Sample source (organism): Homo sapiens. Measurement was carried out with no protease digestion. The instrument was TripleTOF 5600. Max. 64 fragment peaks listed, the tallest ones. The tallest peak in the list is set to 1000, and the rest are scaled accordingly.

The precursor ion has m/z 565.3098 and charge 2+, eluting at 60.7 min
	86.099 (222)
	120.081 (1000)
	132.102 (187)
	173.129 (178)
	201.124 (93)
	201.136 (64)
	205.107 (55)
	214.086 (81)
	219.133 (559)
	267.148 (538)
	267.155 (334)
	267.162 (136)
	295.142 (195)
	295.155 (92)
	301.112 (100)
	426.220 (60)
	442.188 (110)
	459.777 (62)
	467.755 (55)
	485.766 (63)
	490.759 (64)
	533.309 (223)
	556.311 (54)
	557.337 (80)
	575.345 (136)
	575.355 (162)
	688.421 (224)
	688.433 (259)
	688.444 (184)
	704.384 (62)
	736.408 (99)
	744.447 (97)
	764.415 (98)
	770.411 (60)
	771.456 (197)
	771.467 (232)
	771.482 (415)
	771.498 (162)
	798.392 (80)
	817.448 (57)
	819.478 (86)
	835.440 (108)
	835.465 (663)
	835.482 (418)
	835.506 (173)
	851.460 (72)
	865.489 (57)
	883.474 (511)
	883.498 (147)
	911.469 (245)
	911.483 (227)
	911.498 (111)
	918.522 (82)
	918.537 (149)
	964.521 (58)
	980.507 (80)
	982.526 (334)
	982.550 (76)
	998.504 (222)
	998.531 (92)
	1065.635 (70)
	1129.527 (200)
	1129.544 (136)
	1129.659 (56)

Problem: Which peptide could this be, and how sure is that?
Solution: FFM(ox)LRSLSL
P(correct): 0.99

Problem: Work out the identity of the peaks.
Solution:
y1	132.102
y2	219.133
y5	575.355
y6	688.433
y7	835.465
y8	982.550
b2	295.142
b3	442.188
b6	798.392
b7	911.483
b8	998.504
y2-H2O	201.124
y5-H2O	557.337
y7-CH4SO	771.467
y7-H2O	817.448
y8-CH4SO	918.537
y8-H2O	964.521
b8-H2O	980.507
b8-H2O^2	490.759
a2	267.148
precursor-CH4SO^2	533.309
precursor-H2O^2	556.311
immonium L/I	86.099
immonium F	120.081

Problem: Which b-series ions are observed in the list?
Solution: b2, b3, b6, b7 and b8.